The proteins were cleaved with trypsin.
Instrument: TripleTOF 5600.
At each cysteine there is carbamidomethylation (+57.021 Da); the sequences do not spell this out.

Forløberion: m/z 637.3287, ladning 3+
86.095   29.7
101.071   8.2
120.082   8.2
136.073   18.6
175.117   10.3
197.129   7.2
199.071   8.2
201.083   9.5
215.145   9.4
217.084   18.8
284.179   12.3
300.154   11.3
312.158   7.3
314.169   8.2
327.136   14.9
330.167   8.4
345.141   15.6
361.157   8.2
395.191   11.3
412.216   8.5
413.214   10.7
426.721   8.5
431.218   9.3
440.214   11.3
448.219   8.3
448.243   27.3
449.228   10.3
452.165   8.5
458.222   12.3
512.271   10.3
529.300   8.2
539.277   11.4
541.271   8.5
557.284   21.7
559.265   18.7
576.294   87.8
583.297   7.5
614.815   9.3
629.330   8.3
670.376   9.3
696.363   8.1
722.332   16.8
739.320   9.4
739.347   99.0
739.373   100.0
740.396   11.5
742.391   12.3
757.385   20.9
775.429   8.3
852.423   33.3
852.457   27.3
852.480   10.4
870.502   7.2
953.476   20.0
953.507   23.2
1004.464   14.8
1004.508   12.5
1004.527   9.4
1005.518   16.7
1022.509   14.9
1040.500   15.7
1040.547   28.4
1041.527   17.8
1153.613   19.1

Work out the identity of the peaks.
175.12 y1 +R; 448.24 y3 +CI; 576.29 y4 +Q; 739.35 y5 +Y; 852.42 y6 +L; 426.72 y6²⁺; 953.48 y7 +T; 1040.50 y8 +S; 1153.61 y9 +L; 345.14 b4; 458.22 b5 +L; 557.28 b6 +V; 757.39 b8 +AE; 559.27 y4-NH3; 722.33 y5-NH3; 1022.51 y8-H2O; 327.14 b4-H2O; 440.21 b5-H2O; 539.28 b6-H2O; 739.37 b8-H2O; 852.46 b9-H2O; 101.07 a2; 300.15 internal-VAE; 314.17 internal-AEL; 330.17 internal-SEL; 86.10 immonium L/I; 136.07 immonium Y

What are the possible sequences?
GASELVAELSTLYQCIR (0.99)

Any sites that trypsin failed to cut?
None.

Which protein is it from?
Negative elongation factor C/D (NELFCD, Q8IXH7), residues 403 to 419.

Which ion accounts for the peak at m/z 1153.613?
Identity of m/z 1153.613: y9 - the last 9 residues (LSTLYQCIR), charge 1+.